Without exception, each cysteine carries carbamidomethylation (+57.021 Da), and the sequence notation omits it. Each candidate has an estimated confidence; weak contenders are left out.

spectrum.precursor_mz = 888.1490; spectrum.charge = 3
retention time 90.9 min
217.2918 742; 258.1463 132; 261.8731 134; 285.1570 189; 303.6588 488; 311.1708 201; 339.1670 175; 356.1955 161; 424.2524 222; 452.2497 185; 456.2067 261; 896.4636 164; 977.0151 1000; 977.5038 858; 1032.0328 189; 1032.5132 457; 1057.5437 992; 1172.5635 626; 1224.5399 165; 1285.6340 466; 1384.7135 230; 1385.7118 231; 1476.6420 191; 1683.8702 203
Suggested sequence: LANGLLQPTAGEIVIN[Deamidated]GLRPCPETK 90%
Calculated mass: 2661.4160 Da | Intensity explained: 62% | Cleavages seen: 7 of 24 | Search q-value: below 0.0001 | From protein: ABC transporter ATP-binding protein (IGS65_002335, A0AAX1K3Q0) | Location: 52-76 | Observed mass: 2661.425 Da | Residues whose order the peaks leave open: L1-G4, L5-Q7, P8-A10, G11-I13, G17-K25
Assigned peaks:
ion	m/z
int NGL	285.1570
b4-17	339.1670
b4	356.1955
b5-17	452.2497
int PTAGE	456.2067
y18^2	977.0151
y19-18^2	1032.0328
y19-17^2	1032.5132
y9	1057.5437
y10	1172.5635
y11	1285.6340
y12	1384.7135
y12 13C	1385.7118
y15	1683.8702

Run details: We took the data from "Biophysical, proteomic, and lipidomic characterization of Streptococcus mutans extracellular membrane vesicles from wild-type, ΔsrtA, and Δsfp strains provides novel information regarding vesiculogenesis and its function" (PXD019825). The sample was prepared from Streptococcus mutans serotype C. Experimental condition: material: cytoplasmic membrane; medium: Terleckyj defined medium; genotype: wild type. Digest: trypsin. Measurements were performed with Q Exactive HF as the instrument.